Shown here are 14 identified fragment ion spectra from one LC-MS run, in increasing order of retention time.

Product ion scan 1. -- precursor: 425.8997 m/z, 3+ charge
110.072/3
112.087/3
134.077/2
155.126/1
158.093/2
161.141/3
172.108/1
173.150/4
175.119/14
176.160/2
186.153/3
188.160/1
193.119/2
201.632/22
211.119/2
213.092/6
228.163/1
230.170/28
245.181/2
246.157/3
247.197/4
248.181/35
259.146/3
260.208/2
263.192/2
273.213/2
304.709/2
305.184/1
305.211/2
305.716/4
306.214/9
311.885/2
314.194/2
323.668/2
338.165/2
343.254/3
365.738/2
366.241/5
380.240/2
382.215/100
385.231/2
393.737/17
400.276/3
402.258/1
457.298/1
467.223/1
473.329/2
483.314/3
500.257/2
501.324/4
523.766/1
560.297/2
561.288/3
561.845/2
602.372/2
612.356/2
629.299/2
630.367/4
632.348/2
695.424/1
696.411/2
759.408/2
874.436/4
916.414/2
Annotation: [(175.12, "y1"), (402.26, "y3"), (201.63, "y3++"), (259.15, "y4++"), (323.67, "y5++"), (467.22, "y8++"), (343.25, "b1"), (400.28, "b2"), (501.32, "b3"), (630.37, "b4"), (759.41, "b5"), (874.44, "b6"), (158.09, "y1-NH3"), (314.19, "y2-NH3"), (385.23, "y3-NH3"), (193.12, "y3-NH3++"), (500.26, "y4-NH3"), (629.30, "y5-NH3"), (916.41, "y8-NH3"), (483.31, "b3-H2O"), (612.36, "b4-H2O"), (473.33, "a3"), (602.37, "a4"), (112.09, "Imm-R-NH3"), (230.17, "cleaved tag")]
Likeliest peptide: [TMT6plex]-LGTEEDARR - 99%
Formula: C49[13C]4H91N16[15N]O19 | Mass error: -0.7 ppm | Matched intensity: 32% | Protein: Signal peptide peptidase A. Serine peptidase. MEROPS family S49 (Synpcc7942_1916, Q31LX3) | Order not shown by the fragments: A7-R8

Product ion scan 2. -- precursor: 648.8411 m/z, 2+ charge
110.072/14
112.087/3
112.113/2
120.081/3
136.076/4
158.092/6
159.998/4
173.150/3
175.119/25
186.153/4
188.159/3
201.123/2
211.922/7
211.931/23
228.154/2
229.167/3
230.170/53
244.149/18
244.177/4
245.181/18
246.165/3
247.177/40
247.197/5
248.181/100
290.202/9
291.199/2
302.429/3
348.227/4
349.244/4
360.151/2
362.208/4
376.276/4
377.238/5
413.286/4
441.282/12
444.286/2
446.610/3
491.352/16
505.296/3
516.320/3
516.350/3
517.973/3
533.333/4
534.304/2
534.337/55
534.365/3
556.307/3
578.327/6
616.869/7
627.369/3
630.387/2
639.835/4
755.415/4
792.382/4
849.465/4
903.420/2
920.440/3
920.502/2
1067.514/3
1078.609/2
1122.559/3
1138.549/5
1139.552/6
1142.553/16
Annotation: [(175.12, "y1"), (792.38, "y8"), (920.44, "y9"), (377.24, "b1"), (505.30, "b2"), (849.47, "b6"), (920.50, "b7"), (1122.56, "b9"), (158.09, "y1-NH3"), (360.15, "y3-NH3"), (903.42, "y9-NH3"), (349.24, "a1"), (639.84, "parent-H2O++"), (112.09, "Imm-R-NH3"), (120.08, "Imm-F"), (230.17, "cleaved tag")]
Likeliest peptide: [TMT6plex]-FQGSLSASDR - 90%
Formula: C52[13C]4H90N15[15N]O19 | Mass error: +0.3 ppm | Matched intensity: 22% | Order not shown by the fragments: G3-S6, S8-D9

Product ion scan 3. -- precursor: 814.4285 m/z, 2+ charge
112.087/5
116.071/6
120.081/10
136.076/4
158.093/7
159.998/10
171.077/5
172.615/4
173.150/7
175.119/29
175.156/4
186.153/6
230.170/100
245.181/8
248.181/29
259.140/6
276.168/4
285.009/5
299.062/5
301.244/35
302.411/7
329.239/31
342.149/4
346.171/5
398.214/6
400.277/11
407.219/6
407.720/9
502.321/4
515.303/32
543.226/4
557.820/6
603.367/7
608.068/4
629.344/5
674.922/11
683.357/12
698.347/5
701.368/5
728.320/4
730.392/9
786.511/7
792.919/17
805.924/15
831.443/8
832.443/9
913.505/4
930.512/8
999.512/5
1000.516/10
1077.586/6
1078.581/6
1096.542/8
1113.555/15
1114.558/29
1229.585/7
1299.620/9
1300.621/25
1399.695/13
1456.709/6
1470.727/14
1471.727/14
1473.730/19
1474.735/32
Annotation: [(175.12, "y1"), (276.17, "y2"), (698.35, "y6"), (999.51, "y9"), (1113.56, "y10"), (1299.62, "y12"), (329.24, "b1"), (400.28, "b2"), (515.30, "b3"), (629.34, "b4"), (730.39, "b5"), (831.44, "b6"), (930.51, "b7"), (1077.59, "b8"), (158.09, "y1-NH3"), (259.14, "y2-NH3"), (346.17, "y3-NH3"), (301.24, "a1"), (805.92, "parent-NH3++"), (112.09, "Imm-R-NH3"), (120.08, "Imm-F"), (230.17, "cleaved tag"), (1078.58, "b8 M+1")]
Likeliest peptide: [TMT6plex]-VADNTTVFSTSTR - 99%
Formula: C66[13C]4H115N18[15N]O25 | Mass error: +0.5 ppm | Matched intensity: 48% | Protein: Aconitate hydratase B (Synpcc7942_0903, Q31PT6) | Order not shown by the fragments: S9-S11

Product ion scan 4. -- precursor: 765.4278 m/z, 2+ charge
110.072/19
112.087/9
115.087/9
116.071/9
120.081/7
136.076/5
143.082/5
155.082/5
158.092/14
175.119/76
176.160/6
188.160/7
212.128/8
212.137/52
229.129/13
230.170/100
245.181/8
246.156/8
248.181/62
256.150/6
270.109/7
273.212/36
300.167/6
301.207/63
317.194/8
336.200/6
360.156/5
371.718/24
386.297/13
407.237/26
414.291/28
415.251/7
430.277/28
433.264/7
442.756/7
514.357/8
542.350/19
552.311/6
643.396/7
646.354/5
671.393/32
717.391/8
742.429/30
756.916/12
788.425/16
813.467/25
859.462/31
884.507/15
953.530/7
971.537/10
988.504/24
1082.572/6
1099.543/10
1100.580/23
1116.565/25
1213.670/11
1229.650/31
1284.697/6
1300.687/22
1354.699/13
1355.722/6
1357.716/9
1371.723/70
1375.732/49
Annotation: [(175.12, "y1"), (246.16, "y2"), (317.19, "y3"), (430.28, "y4"), (646.35, "y6"), (717.39, "y7"), (788.43, "y8"), (859.46, "y9"), (988.50, "y10"), (1116.57, "y11"), (1229.65, "y12"), (301.21, "b1"), (414.29, "b2"), (542.35, "b3"), (671.39, "b4"), (742.43, "b5"), (813.47, "b6"), (884.51, "b7"), (971.54, "b8"), (1100.58, "b9"), (1213.67, "b10"), (1284.70, "b11"), (158.09, "y1-NH3"), (229.13, "y2-NH3"), (300.17, "y3-NH3"), (1099.54, "y11-NH3"), (953.53, "b8-H2O"), (1082.57, "b9-H2O"), (273.21, "a1"), (386.30, "a2"), (514.36, "a3"), (643.40, "a4"), (756.92, "parent-NH3++"), (115.09, "internal-AA-CO"), (143.08, "internal-AA"), (112.09, "Imm-R-NH3"), (230.17, "cleaved tag")]
Likeliest peptide: [TMT6plex]-ALQEAAASELAAR - 99%
Formula: C62[13C]4H113N18[15N]O22 | Mass error: -0.1 ppm | Matched intensity: 63% | Order not shown by the fragments: none

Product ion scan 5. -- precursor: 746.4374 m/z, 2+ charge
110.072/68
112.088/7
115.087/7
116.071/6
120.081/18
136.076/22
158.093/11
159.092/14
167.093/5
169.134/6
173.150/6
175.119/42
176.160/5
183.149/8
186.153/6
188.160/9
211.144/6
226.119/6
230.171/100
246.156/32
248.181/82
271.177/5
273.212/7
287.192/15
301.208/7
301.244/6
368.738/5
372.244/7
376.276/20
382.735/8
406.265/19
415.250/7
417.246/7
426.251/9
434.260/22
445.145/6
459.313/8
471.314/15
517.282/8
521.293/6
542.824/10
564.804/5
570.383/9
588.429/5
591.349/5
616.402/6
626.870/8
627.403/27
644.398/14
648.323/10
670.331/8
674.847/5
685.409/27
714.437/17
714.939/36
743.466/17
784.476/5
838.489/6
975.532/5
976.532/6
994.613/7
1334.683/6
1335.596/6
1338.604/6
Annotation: [(376.28, "y1"), (287.19, "b1"), (434.26, "b2"), (644.40, "b4"), (743.47, "b5"), (459.31, "y2-CH4SO"), (685.41, "y4-CH4SO"), (784.48, "y5-CH4SO"), (994.61, "y7-CH4SO"), (521.29, "y7-NH3++"), (406.27, "a2"), (616.40, "a4"), (714.44, "parent-CH4SO++"), (120.08, "Imm-F"), (230.17, "cleaved tag")]
Likeliest peptide: [TMT6plex]-GFPIVPEM[Oxidation]K[TMT6plex] - 90%
Formula: C64[13C]8H116N12[15N]2O17S | Mass error: +2.0 ppm | Matched intensity: 33% | Protein: Uncharacterized protein (Synpcc7942_0964, Q31PM5) | Order not shown by the fragments: P3-I4, P6-M8

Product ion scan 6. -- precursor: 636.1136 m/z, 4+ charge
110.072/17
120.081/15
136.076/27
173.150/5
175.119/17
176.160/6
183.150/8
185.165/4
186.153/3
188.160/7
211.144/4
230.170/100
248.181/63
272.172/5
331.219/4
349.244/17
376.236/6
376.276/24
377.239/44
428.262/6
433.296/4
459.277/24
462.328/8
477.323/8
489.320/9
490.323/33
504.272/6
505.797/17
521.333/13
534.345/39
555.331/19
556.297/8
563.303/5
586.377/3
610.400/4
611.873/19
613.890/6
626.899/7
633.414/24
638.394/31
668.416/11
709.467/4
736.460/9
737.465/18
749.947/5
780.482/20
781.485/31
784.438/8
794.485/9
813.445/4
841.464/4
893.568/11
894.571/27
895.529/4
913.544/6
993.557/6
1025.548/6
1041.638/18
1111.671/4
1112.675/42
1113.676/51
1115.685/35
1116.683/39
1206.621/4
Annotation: [(175.12, "y1"), (428.26, "y4"), (505.80, "y11++"), (555.33, "y12++"), (611.87, "y13++"), (668.42, "y14++"), (749.95, "y15++"), (993.56, "y20++"), (331.22, "b1"), (459.28, "b2"), (784.44, "b5"), (841.46, "b6"), (1206.62, "b9"), (1025.55, "b8-H2O"), (136.08, "Imm-Y"), (230.17, "cleaved tag")]
Likeliest peptide: [TMT6plex]-TQPIDGTTYLIVGAGAGLRPVGR - 99%
Formula: C110[13C]4H190N31[15N]O33 | Mass error: -1.0 ppm | Matched intensity: 26% | Protein: acid phosphatase (Synpcc7942_0787, Q31Q50) | Order not shown by the fragments: I4-D5, G13-R19, P20-G22
Further peaks fit a co-eluting peptide: [TMT6plex]-FLFVGTK[TMT6plex]/2 at m/z 635.40, with y1 376.28, y2 477.32, b2 490.32, y3 534.35, y4 633.41, b4 736.46, y5 780.48, y6 893.57

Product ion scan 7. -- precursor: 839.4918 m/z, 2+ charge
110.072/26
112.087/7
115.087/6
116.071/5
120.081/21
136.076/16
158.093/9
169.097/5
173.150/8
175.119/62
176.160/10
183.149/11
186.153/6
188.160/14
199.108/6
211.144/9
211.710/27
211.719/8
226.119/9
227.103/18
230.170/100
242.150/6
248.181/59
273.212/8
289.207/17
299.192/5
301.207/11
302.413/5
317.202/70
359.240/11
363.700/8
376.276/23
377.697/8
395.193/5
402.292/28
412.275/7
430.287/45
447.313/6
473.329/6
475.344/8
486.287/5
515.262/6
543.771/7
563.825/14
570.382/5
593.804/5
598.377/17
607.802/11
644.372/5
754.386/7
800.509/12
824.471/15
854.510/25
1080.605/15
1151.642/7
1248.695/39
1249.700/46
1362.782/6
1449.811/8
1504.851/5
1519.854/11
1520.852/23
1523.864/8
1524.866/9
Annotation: [(175.12, "y1"), (644.37, "y5"), (854.51, "y7"), (1080.61, "y9"), (1151.64, "y10"), (1248.70, "y11"), (317.20, "b1"), (430.29, "b2"), (598.38, "b4"), (824.47, "b6"), (158.09, "y1-NH3"), (412.28, "b2-H2O"), (289.21, "a1"), (402.29, "a2"), (570.38, "a4"), (395.19, "internal-PAPE"), (112.09, "Imm-R-NH3"), (230.17, "cleaved tag"), (1249.70, "y11 M+1")]
Likeliest peptide: [TMT6plex]-SLPAPEPILQLDR - 99%
Formula: C73[13C]4H129N18[15N]O22 | Mass error: +1.6 ppm | Matched intensity: 51% | Order not shown by the fragments: P5-E6, P7-I8, L9-D12

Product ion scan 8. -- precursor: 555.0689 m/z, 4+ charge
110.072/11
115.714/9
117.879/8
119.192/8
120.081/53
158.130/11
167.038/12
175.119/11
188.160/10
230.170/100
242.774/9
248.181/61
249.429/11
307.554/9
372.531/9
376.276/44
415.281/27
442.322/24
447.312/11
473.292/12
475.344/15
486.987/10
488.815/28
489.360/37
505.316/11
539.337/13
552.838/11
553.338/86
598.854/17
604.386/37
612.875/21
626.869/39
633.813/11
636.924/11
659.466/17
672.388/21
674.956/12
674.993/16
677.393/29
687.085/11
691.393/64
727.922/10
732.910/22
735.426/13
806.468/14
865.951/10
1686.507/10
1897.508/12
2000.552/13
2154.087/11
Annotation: [(489.36, "y2"), (604.39, "y3"), (735.43, "y4"), (415.28, "b3++"), (488.82, "b4++"), (553.34, "b5++"), (626.87, "b6++"), (691.39, "b7++"), (732.91, "b8-H2O++"), (120.08, "Imm-F"), (230.17, "cleaved tag")]
Likeliest peptide: [TMT6plex]-EIK[TMT6plex]FEFETMDK[TMT6plex]L - 99%
Formula: C94[13C]12H168N17[15N]3O28S | Mass error: +4.2 ppm | Matched intensity: 47% | Protein: Ribulose bisphosphate carboxylase large chain (cbbL, Q31NB3) | Order not shown by the fragments: E1-K3, K11-L12

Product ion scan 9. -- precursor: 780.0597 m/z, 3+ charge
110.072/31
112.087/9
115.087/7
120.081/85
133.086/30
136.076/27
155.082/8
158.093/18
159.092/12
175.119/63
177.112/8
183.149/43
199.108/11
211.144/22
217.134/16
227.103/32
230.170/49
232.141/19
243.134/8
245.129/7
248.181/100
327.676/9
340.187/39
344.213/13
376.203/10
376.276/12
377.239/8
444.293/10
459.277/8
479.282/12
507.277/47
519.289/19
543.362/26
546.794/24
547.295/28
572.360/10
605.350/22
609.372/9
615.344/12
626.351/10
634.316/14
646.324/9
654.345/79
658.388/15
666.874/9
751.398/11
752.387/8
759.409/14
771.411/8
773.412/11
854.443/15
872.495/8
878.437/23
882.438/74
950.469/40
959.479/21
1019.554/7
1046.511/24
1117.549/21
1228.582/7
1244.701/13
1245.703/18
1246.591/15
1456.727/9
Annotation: [(175.12, "y1"), (232.14, "y2"), (444.29, "y4"), (543.36, "y5"), (658.39, "y6"), (773.41, "y7"), (959.48, "y9"), (1046.51, "y10"), (1117.55, "y11"), (1246.59, "y12"), (1456.73, "y14"), (344.21, "b1"), (507.28, "b2"), (654.35, "b3"), (751.40, "b4"), (882.44, "b5"), (158.09, "y1-NH3"), (1228.58, "y12-H2O"), (479.28, "a2"), (626.35, "a3"), (854.44, "a5"), (183.15, "internal-PI-CO"), (211.14, "internal-PI"), (217.13, "internal-FP-CO"), (243.13, "internal-IE"), (245.13, "internal-FP"), (340.19, "internal-PIE"), (112.09, "Imm-R-NH3"), (120.08, "Imm-F"), (136.08, "Imm-Y"), (230.17, "cleaved tag")]
Likeliest peptide: [TMT6plex]-NYFPMPIEASGEDDVLVGR - 99%
Formula: C101[13C]4H161N24[15N]O33S | Mass error: +2.5 ppm | Matched intensity: 59% | Protein: Aspartate-semialdehyde dehydrogenase (asd, Q31M41) | Order not shown by the fragments: P6-I7, G11-E12, L16-V17

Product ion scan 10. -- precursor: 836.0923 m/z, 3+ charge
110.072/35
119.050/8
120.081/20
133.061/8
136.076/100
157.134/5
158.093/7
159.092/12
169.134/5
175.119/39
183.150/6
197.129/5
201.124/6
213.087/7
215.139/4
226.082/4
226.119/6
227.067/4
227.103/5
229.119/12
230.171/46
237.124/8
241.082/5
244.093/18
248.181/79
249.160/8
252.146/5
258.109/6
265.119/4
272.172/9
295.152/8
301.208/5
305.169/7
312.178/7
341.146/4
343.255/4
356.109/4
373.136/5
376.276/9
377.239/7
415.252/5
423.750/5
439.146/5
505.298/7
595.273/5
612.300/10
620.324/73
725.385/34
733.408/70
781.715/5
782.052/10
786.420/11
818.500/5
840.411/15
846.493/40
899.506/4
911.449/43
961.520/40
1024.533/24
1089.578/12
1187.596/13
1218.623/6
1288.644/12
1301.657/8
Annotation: [(175.12, "y1"), (312.18, "y2"), (612.30, "y4"), (725.39, "y5"), (840.41, "y6"), (911.45, "y7"), (1024.53, "y8"), (1187.60, "y9"), (1288.64, "y10"), (377.24, "b1"), (505.30, "b2"), (620.32, "b3"), (733.41, "b4"), (846.49, "b5"), (961.52, "b6"), (1089.58, "b7"), (1218.62, "b8"), (158.09, "y1-NH3"), (295.15, "y2-NH3"), (595.27, "y4-NH3"), (1301.66, "b9-H2O"), (818.50, "a5"), (201.12, "internal-DL-CO"), (229.12, "internal-DL"), (237.12, "internal-TY-CO"), (244.09, "internal-QD"), (258.11, "internal-QE"), (265.12, "internal-TY"), (373.14, "internal-DQE"), (110.07, "Imm-H"), (120.08, "Imm-F"), (136.08, "Imm-Y"), (159.09, "Imm-W"), (230.17, "cleaved tag")]
Likeliest peptide: [TMT6plex]-FQDLIDQETYIADLNWHR - 99%
Formula: C111[13C]4H169N28[15N]O34 | Mass error: +2.4 ppm | Matched intensity: 75% | Protein: Putative OxPP cycle protein OpcA (opcA, Q54709) | Order not shown by the fragments: N15-W16

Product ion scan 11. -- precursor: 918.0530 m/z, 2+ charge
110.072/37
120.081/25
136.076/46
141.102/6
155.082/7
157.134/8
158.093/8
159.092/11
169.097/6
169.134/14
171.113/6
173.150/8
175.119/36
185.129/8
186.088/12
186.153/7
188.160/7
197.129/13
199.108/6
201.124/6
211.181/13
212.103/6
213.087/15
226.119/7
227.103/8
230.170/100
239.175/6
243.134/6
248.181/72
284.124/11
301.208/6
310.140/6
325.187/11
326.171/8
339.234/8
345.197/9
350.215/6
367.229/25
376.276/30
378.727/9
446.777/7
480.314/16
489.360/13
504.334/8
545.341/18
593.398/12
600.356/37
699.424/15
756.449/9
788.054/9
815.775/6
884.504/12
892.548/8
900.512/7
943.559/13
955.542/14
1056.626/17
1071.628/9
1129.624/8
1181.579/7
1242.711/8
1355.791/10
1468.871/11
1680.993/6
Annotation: [(175.12, "y1"), (545.34, "y5"), (943.56, "y9"), (1129.62, "y11"), (1242.71, "y12"), (1355.79, "y13"), (1468.87, "y14"), (367.23, "b1"), (480.31, "b2"), (593.40, "b3"), (892.55, "b6"), (158.09, "y1-NH3"), (339.23, "a1"), (110.07, "Imm-H"), (230.17, "cleaved tag")]
Likeliest peptide: [TMT6plex]-HLLLADLAVDLVASR - 99%
Formula: C80[13C]4H144N21[15N]O23 | Mass error: +1.9 ppm | Matched intensity: 35% | Protein: Flavin prenyltransferase UbiX (ubiX, Q31LX9) | Order not shown by the fragments: A5-D6, L7-D10, L11-S14

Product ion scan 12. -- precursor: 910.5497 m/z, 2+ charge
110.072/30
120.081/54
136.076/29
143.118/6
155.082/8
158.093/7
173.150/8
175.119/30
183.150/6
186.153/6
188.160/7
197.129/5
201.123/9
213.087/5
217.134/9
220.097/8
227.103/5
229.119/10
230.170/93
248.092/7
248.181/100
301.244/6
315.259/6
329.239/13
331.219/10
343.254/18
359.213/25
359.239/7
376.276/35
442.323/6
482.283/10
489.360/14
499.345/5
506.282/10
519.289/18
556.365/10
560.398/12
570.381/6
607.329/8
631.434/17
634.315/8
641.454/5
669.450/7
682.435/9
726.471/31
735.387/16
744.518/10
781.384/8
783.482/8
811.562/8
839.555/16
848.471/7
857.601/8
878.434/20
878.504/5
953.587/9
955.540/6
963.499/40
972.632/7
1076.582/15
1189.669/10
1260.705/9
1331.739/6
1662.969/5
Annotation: [(376.28, "y1"), (489.36, "y2"), (560.40, "y3"), (631.43, "y4"), (744.52, "y5"), (857.60, "y6"), (972.63, "y7"), (359.21, "b1"), (506.28, "b2"), (607.33, "b3"), (735.39, "b4"), (848.47, "b5"), (963.50, "b6"), (1076.58, "b7"), (1189.67, "b8"), (1260.71, "b9"), (1331.74, "b10"), (331.22, "a1"), (120.08, "Imm-F"), (230.17, "cleaved tag")]
Likeliest peptide: [TMT6plex]-EFTQLDIIAAIK[TMT6plex] - 99%
Formula: C79[13C]8H144N16[15N]2O23 | Mass error: -0.7 ppm | Matched intensity: 43% | Protein: Uncharacterized AAA domain-containing protein ycf46 (Synpcc7942_0417, Q31R70) | Order not shown by the fragments: none

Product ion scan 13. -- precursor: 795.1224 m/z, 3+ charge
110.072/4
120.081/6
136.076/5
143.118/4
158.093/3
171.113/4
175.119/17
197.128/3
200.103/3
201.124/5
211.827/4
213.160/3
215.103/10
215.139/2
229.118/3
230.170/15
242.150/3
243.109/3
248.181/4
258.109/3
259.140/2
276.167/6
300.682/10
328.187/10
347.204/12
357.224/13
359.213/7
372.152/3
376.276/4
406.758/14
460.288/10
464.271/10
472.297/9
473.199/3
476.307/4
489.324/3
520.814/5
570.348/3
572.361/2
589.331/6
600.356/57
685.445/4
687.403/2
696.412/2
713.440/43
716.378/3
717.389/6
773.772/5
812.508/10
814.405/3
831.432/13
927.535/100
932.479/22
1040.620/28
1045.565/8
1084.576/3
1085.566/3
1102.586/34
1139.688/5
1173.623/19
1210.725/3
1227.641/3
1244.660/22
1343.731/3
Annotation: [(175.12, "y1"), (276.17, "y2"), (347.20, "y3"), (460.29, "y4"), (589.33, "y5"), (717.39, "y6"), (831.43, "y7"), (932.48, "y8"), (1045.57, "y9"), (1102.59, "y10"), (1173.62, "y11"), (1244.66, "y12"), (1343.73, "y13"), (359.21, "b1"), (472.30, "b2"), (600.36, "b3"), (713.44, "b4"), (812.51, "b5"), (927.54, "b6"), (1040.62, "b7"), (1139.69, "b8"), (1210.73, "b9"), (158.09, "y1-NH3"), (259.14, "y2-NH3"), (814.41, "y7-NH3"), (1084.58, "y10-H2O"), (1085.57, "y10-NH3"), (1227.64, "y12-NH3"), (696.41, "b4-NH3"), (572.36, "a3"), (685.45, "a4"), (143.12, "internal-VA-CO"), (171.11, "internal-VA"), (197.13, "internal-LT-H2O"), (200.10, "internal-AAG"), (201.12, "internal-DL-CO"), (213.16, "internal-IV"), (215.10, "internal-VD"), (215.14, "internal-LT"), (229.12, "internal-DL"), (242.15, "internal-LQ"), (243.11, "internal-NQ"), (258.11, "internal-QE"), (328.19, "internal-IVD"), (372.15, "internal-NQE"), (473.20, "internal-TNQE"), (230.17, "cleaved tag")]
Likeliest peptide: [TMT6plex]-ELQIVDLVAAGLTNQEIATR - 99%
Formula: C101[13C]4H180N27[15N]O34 | Mass error: +5.6 ppm | Matched intensity: 84% | Protein: Transcriptional regulator, LuxR family (Synpcc7942_2264, Q31KX5) | Order not shown by the fragments: none

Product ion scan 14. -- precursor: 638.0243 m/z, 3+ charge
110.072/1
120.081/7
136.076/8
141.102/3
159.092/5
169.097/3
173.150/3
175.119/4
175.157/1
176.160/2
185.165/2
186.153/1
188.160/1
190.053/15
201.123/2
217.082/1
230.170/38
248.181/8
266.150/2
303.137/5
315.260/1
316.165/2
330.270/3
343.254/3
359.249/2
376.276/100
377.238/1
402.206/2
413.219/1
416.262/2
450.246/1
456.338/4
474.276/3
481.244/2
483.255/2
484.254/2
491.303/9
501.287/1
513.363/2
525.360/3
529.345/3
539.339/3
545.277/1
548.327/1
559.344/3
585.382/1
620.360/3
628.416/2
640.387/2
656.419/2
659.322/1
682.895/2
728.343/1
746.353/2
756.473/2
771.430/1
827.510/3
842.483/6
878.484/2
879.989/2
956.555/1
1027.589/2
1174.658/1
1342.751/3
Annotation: [(175.12, "y1"), (416.26, "y3"), (529.35, "y4"), (628.42, "y5"), (756.47, "y6"), (827.51, "y7"), (956.56, "y8"), (1027.59, "y9"), (1174.66, "y10"), (1342.75, "y12"), (190.05, "b1"), (303.14, "b2"), (402.21, "b3"), (120.08, "Imm-F")]
Likeliest peptide: [Acetyl]-M[Oxidation]LVAPPAFAEAQVLLQR - 90%
Formula: C87H142N22O24S | Mass error: +11.6 ppm | Matched intensity: 17% | Order not shown by the fragments: A4-P5, P6-A7, L15-Q16

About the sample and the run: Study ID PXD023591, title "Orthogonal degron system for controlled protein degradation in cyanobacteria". The sample comes from Synechococcus elongatus PCC 7942 = FACHB-805. The study installs and optimizes an orthogonal degron system for inducible, controlled protein degradation in the cyanobacterium Synechococcus elongatus PCC 7942. Proteome-wide effects were assessed by TMT-labelled quantitative proteomics comparing uninduced cultures with cultures induced for 2 h and 4 h, three replicates each, all multiplexed in one run. Sample conditions: strain: PCC 7942; method: TMT labelling, nanoLC-MS/MS Q Exactive HF-X, HCD DDA; mixed conditions: uninduced, 2 h induced, 4 h induced degron system (3 replicates each). The protease used was trypsin.